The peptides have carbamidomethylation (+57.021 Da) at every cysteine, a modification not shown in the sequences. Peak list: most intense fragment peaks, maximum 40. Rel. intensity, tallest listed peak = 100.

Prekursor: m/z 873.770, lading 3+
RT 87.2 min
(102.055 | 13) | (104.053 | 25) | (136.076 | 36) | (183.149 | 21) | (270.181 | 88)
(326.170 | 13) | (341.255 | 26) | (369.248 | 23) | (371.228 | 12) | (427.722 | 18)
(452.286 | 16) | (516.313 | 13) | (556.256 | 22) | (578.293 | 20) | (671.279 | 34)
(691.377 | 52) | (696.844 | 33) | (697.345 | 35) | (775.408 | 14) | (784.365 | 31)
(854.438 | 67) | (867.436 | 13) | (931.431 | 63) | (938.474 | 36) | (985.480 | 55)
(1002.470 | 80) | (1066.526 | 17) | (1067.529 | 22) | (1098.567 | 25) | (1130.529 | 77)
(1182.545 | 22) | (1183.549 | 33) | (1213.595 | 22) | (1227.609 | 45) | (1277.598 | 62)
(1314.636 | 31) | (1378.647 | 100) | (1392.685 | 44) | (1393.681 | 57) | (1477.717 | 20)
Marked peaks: y4 = 516.313, y6 +CV = 775.408, y7 +Y = 938.474, y8 +E = 1067.529, y9 +D = 1182.545, y11 +PI = 1392.685, y11++ = 696.844, b5 = 578.293, b6 +I = 691.377, b7 +Y = 854.438, b7++ = 427.722, b8 +M = 985.480, b9 +I = 1098.567, b10 +E = 1227.609, y3-NH3 = 371.228, internal PID = 326.170, imm. E = 102.055, imm. M = 104.053, imm. Y = 136.076, y11++ 13C = 697.345, y11 13C = 1393.681
Best candidate: [Acetyl]-HGLEVIYMIEPIDEYCVQQLK
Match probability: 99%
Modified residues: acetylation on the N-terminus; Monoisotopic mass: 2618.2760 Da; Protein match: Heat shock protein HSP 90-alpha (HSP90AA1, P07900); Species: Homo sapiens; Neutral mass: 2618.288 Da; Residues whose order the peaks leave open: H1-V5, P11-I12, C16-V17, Q18-K21

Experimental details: The sample was sourced from Homo sapiens. Enzyme used for proteolysis: trypsin. Fragmentation method: HCD.